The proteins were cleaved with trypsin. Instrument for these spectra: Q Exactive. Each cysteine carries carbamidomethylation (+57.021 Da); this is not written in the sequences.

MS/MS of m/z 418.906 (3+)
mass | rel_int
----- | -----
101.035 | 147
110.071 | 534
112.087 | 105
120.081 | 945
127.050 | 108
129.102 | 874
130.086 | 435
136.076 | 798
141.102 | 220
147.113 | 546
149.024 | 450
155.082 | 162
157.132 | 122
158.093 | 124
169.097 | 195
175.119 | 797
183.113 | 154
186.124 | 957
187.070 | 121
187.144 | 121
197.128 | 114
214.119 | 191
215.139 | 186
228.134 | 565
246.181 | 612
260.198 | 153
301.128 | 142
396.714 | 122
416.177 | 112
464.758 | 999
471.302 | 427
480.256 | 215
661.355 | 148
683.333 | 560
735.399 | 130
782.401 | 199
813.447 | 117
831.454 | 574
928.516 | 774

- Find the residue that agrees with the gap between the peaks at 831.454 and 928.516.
  Gap: 97.062 | Match: proline (P) | Residue mass: 97.053

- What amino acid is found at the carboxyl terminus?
  Lysine (K).

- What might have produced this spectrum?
  INVPGLGKDDVK (99%)

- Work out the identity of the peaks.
  y1-H2O	129.102
y1-NH3	130.086
y1	147.113
b2	228.134
y2	246.181
internal-GKDD	416.177
y9++	464.758
y6	661.355
y8-H2O	813.447
y8	831.454
y9	928.516

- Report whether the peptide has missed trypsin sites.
  Cleavage was missed after K8, for a total of 1.

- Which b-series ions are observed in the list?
  b2.

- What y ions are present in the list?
  y1, y2, y6, y8 and y9.